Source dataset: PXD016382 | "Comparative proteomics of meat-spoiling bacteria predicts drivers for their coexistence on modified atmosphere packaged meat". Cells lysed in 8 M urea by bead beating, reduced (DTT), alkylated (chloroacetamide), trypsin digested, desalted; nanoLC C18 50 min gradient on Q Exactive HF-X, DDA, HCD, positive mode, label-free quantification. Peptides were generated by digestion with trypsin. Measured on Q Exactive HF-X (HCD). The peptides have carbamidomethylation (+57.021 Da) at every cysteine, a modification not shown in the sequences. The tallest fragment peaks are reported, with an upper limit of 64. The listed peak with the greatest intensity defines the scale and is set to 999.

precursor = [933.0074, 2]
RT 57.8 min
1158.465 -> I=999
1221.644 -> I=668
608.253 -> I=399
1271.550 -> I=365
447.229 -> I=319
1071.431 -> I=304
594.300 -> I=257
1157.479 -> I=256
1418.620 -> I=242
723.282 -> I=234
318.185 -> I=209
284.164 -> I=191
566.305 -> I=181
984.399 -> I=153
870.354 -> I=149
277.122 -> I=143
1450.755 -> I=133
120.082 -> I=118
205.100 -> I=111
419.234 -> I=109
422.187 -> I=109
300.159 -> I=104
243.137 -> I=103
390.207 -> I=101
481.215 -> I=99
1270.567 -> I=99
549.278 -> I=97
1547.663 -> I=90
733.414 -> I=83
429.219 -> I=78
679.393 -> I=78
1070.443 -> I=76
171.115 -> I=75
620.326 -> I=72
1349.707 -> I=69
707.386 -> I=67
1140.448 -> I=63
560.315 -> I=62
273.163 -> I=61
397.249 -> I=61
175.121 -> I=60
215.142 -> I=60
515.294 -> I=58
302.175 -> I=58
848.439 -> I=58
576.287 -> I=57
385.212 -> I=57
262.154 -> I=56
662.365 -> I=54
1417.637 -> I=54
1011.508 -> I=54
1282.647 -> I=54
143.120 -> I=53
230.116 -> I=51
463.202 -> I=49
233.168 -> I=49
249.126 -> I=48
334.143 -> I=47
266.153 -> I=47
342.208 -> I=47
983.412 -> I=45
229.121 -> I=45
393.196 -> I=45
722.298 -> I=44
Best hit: LSTITQPLYDIGAVSMR
Reliability: high
Elemental formula: C82H137N21O26S
Precursor mass error: +12.8 ppm
Intensity explained: 18%
Bond coverage: 10 of 16
Observed mass: 1864.000 Da
Fragment ions:
175.121: y(1)
284.164: b(3)-H2O
302.175: b(3)
393.196: y(3)
397.249: b(4)-H2O
620.326: y(6)
733.414: y(7)
848.439: y(8)
1011.508: y(9)
1221.644: y(11)
1349.707: y(12)
1450.755: y(13)